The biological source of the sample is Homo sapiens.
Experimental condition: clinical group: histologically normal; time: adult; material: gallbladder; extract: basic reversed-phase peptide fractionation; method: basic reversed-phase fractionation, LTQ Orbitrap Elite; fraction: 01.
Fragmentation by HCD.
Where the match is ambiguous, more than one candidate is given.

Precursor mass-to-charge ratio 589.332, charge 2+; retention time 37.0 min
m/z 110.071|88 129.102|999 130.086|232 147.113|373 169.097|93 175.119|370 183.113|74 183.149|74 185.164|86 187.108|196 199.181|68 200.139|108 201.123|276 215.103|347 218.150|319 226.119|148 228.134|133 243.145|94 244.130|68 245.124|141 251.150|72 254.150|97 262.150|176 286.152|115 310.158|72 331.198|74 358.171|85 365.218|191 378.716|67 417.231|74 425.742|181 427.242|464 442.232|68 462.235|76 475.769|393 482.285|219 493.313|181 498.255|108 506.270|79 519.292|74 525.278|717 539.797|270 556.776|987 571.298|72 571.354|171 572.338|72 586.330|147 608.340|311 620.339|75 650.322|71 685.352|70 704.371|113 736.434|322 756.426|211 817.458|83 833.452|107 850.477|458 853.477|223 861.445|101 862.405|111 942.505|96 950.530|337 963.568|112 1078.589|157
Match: VDINKDKFAK
Confidence in the match: confident, 99%
Mods: none | Molecular formula: C53H88N14O16 | Intensity explained: 47% | Bonds covered: 9 of 9 | Precursor neutral mass: 1176.649 Da | Order not shown by the fragments: none
Annotated peaks:
- 129.102: y1-H2O
- 850.477: y7
- 147.113: y1
- 215.103: b2
- 736.434: y6
- 218.150: y2
- 608.340: y5
- 201.123: y2-NH3
- 539.797: y9 2+
- 130.086: y1-NH3
- 482.285: y8 2+
- 187.108: a2
- 365.218: y3
- 493.313: y4
- 425.742: y7 2+
- 1078.589: y9
- 963.568: y8
- 200.139: y2-H2O
- 833.452: y7-NH3
- 942.505: b8-H2O
- 358.171: NKD internal
- 462.235: DKFA internal
- 417.231: y7-NH3 2+
- 519.292: KDKF internal
- 685.352: b6
- 442.232: b4